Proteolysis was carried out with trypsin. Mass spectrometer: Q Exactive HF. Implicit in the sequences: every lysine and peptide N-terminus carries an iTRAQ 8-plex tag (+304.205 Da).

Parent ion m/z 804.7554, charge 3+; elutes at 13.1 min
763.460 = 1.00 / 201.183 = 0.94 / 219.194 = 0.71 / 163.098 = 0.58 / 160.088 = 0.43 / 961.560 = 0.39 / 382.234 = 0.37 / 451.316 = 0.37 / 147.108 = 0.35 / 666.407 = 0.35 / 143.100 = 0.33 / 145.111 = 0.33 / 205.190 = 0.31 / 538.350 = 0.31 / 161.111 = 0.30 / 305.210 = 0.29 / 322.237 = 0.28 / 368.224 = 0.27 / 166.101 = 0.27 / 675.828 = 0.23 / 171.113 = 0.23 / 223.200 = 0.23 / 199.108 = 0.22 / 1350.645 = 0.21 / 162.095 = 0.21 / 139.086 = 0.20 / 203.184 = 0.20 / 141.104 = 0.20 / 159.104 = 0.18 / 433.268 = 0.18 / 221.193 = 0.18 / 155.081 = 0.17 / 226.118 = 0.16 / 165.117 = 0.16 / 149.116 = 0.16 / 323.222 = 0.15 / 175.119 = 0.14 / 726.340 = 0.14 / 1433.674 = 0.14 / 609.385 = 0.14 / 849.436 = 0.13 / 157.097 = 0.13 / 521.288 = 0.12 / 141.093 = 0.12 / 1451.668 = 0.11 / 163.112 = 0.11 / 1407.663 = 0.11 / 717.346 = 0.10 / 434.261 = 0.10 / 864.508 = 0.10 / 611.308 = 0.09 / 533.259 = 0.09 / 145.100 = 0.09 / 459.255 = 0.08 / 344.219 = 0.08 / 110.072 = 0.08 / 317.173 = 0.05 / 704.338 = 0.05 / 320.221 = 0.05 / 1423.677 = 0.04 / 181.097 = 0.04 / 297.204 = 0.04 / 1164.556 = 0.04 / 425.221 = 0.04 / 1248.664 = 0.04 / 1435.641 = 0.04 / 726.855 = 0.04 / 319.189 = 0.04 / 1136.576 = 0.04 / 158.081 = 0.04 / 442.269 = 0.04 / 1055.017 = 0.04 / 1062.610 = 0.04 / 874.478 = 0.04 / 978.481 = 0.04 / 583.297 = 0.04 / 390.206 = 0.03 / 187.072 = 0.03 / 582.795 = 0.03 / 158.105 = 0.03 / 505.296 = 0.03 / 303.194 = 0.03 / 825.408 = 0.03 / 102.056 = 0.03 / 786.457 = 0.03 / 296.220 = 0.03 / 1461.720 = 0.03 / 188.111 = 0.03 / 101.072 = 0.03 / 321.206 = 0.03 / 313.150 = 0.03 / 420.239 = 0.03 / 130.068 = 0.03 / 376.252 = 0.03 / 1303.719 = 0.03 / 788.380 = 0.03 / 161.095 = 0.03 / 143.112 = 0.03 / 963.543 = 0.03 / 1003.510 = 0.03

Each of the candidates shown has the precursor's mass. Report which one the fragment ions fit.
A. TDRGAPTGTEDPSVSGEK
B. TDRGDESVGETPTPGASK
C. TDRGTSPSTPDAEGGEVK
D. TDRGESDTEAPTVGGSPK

Choice B (TDRGDESVGETPTPGASK).

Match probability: 99%
Matched peaks: {"763.460": "y5", "961.560": "y7", "382.234": "y5(2+)", "451.316": "y1", "666.407": "y4", "538.350": "y2", "305.210": "cleaved tag", "675.828": "b10(2+)", "1350.645": "b10", "226.118": "int PGA", "726.340": "b11(2+)", "1433.674": "b11-H2O", "609.385": "y3", "849.436": "b5", "521.288": "b2", "717.346": "b11-H2O(2+)", "864.508": "y6", "611.308": "b9(2+)", "533.259": "b7(2+)", "425.221": "b5(2+)", "1248.664": "y10", "1062.610": "y8", "978.481": "b6", "583.297": "b8(2+)+i", "582.795": "b8(2+)", "825.408": "b13(2+)", "102.056": "imm. E", "313.150": "int PGAS"}